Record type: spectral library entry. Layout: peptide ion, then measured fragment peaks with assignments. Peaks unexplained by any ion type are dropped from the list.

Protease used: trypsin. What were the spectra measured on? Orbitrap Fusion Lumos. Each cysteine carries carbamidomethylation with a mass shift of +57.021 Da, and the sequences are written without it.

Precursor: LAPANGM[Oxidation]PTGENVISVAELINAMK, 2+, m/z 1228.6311
169.097	24	int AP
278.152	32	y2
283.139	58	int PAN
340.161	36	int PANG
349.190	31	y3
463.233	85	y4
487.196	70	int PANGM[Oxidation]
507.257	19	b6-NH3
576.317	51	y5
598.282	53	int PTGENV
654.293	20	b7-NH3
689.402	45	y6
818.445	32	y7
889.482	75	y8
893.469	18	y17^2
988.547	28	y9
1075.578	100	y10
1136.568	17	y22^2
1188.661	54	y11
1287.741	20	y12
1401.770	34	y13
1587.842	29	y15
1785.946	52	y17
Confidence: almost certain

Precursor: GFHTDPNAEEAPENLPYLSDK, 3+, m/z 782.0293
102.055	17	imm E
110.071	10	imm H
129.102	9	y1-H2O
147.112	11	y1
201.087	18	int AE
227.103	15	int PE
261.123	16	int PY
341.147	42	int PEN
349.169	20	y3
354.141	9	int HTD
412.174	10	b8-NH3^2
454.232	9	int PENL
462.257	13	y4
558.228	25	b5
625.315	9	y5
722.371	100	y6
769.330	20	b7
840.363	48	b8
949.496	22	y8
969.397	12	b9
1078.544	10	y9
1098.450	12	b10
1169.489	27	b11
1175.592	88	y10
Confidence: almost certain

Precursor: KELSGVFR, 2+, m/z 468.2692
101.106	4	a1
102.054	2	imm E
120.080	3	imm F
158.091	2	y1-NH3
175.119	11	y1
240.134	17	b2-H2O
241.116	8	b2-NH3
244.129	2	int SGV
258.144	6	b2
305.159	9	y2-NH3
322.189	3	y2
353.218	3	b3-H2O
354.198	2	b3-NH3
371.228	3	b3
421.251	2	y3
440.248	2	b4-H2O
458.258	5	b4
478.275	13	y4
565.308	41	y5
660.379	3	y6-H2O
678.391	100	y6
789.422	11	y7-H2O
807.434	95	y7
935.529	33	precursor
Confidence: almost certain